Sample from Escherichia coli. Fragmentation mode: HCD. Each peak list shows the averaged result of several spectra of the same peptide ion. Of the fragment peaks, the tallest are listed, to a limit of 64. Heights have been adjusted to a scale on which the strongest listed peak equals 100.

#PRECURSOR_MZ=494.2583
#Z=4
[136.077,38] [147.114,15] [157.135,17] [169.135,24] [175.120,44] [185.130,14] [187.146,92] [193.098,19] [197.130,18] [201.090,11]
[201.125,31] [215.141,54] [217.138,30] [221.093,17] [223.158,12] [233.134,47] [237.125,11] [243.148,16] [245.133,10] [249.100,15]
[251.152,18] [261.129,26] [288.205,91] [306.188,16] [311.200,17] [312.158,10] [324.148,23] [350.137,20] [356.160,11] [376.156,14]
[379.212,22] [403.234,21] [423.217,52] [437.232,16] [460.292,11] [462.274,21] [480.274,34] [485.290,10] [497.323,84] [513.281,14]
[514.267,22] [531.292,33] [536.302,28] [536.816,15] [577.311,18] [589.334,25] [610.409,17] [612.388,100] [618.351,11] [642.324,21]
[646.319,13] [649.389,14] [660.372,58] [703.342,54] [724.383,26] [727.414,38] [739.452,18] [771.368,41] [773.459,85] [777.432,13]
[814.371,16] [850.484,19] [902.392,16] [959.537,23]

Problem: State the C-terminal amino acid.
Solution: R = arginine.

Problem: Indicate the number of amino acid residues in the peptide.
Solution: 17 residues in total.

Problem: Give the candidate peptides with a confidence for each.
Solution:
* AGREVEEMIGYEIPKPR - 99%

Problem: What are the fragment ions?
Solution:
* 175.12 = y(1)
* 497.32 = y(4)
* 610.41 = y(5)
* 739.45 = y(6)
* 959.54 = y(8)
* 480.27 = y(8)++
* 536.82 = y(9)++
* 423.22 = y(14)++++
* 513.28 = b(5)
* 642.32 = b(6)
* 771.37 = b(7)
* 485.29 = a(5)
* 350.14 = internal GYE
* 514.27 = internal REVE
* 136.08 = imm(Y)